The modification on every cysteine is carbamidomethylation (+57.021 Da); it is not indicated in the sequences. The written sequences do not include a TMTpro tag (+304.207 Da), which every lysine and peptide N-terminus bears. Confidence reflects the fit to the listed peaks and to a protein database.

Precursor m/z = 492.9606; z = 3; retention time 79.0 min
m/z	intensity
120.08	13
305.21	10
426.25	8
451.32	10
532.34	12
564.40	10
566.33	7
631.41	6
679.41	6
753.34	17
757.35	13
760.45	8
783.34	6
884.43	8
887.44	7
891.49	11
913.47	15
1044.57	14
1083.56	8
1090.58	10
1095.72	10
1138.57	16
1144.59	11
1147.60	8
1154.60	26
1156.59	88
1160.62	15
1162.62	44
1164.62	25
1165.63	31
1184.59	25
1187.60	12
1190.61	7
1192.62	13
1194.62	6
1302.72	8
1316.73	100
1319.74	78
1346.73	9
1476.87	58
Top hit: FNIPDLK and a sodium ion in place of a proton (+21.982 Da), position not fixed by the fragments, 0.40
Observed mass: 1475.860 Da
Ion assignments:
imm. F: 120.08
cleaved tag: 305.21
y1: 451.32
y2: 564.40
b2: 566.33
b3: 679.41
b5: 913.47
prec: 1476.87

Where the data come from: This sample is of Rattus norvegicus origin. Recorded for this sample: material: hippocampus; time: aged (70 weeks old at start); tmt mix: ethanol gavage and water gavage rats; fraction: 15. The digest was prepared with trypsin. The instrument was Q Exactive HF.